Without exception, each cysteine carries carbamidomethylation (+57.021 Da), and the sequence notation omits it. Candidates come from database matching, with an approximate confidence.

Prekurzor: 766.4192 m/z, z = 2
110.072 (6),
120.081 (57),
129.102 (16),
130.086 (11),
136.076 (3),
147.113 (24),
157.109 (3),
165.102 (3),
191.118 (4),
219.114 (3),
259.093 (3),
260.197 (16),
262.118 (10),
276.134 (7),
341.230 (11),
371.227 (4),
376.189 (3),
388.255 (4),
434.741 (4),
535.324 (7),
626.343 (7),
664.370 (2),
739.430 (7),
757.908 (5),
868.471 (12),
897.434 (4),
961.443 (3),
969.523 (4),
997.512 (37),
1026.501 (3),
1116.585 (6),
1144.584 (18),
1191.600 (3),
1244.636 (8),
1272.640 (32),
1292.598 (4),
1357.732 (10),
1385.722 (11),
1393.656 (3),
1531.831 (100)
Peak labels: 120.081: imm. F; 129.102: y1-H2O; 130.086: y1-NH3; 147.113: y1; 259.093: int(EE); 260.197: y2; 276.134: int(FQ); 341.230: b3; 371.227: y3-NH3; 388.255: y3; 434.741: b8++; 535.324: y4; 626.343: b6; 664.370: y5; 739.430: b7; 757.908: p-NH3++; 868.471: b8; 969.523: a9; 997.512: b9; 1116.585: a10; 1144.584: b10; 1191.600: y10; 1244.636: y11-H2O; 1272.640: b11; 1357.732: y12-H2O; 1385.722: b12; 1531.831: p
Putative peptide: RIAPGMLEEFQIK (99%)
Theoretical neutral mass: 1530.8228 Da | Precursor mass error: +0.7 ppm | Matched intensity: 89% | Cleavages seen: 8 of 12 | From protein: DNA-directed RNA polymerase subunit beta (rpoB, A0A060HG39) | Location: 243-255 | Taxon: Nitrososphaera viennensis | Observed mass: 1530.824 Da

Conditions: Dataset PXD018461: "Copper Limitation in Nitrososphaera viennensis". Species: Nitrososphaera viennensis EN76. Sample conditions: strain: EN76; material: cells; treatment: copper limitation (TETA chelator); time: 13 days; extract: TRIzol protein extract. Protease used: trypsin. What were the spectra measured on? Q Exactive Plus. Peaks come from MaxQuant's processed lists, in which most multiply charged fragments are given as 1+.